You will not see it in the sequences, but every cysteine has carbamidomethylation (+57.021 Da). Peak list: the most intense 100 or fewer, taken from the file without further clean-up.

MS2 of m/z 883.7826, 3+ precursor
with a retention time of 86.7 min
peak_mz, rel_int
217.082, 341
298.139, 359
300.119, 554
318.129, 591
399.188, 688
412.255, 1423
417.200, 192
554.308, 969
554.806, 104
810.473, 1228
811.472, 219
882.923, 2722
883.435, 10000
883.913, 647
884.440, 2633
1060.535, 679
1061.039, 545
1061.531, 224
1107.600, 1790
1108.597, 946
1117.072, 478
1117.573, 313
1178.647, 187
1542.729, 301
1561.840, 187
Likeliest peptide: SETVLSNNDKPSAQAPAEPVTTPPAK (prob. 90%)
Modified residues: none
Calculated monoisotopic mass: 2648.3293 Da
Precursor mass error: -1.3 ppm
Matched intensity: 43%
Bonds covered: 9 of 25
Protein: Uroporphyrin-III C-methyltransferase (PP_0188, Q88RE3)
Taxon: Pseudomonas putida
Order not shown by the fragments: S1-E2, S6-K10, P11-Q14, P16-E18, P19-T22, P23-K26
Fragment matches: b2 (217.082) | int. PAE (298.139) | b3-H2O (300.119) | b3 (318.129) | b4-H2O (399.188) | y4 (412.255) | b4 (417.200) | y11^2 (554.308) | y11^2+i (554.806) | y8 (810.473) | y8+i (811.472) | y21^2 (1060.535) | y21^2+i (1061.039) | y11 (1107.600) | y11+i (1108.597) | y22^2 (1117.072) | y22^2+i (1117.573) | y12 (1178.647) | b15 (1542.729) | y16 (1561.840)

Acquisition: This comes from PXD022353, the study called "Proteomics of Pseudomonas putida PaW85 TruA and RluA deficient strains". The sample was obtained from Pseudomonas putida KT2440. Conditions of this sample: strain: PaW85 (KT2440 isogenic); material: whole cells; genotype: truA deletion; medium: M9 glucose + casamino acids; time: mid-log phase. The peptides result from digestion with trypsin. Analysis was carried out on LTQ Orbitrap XL.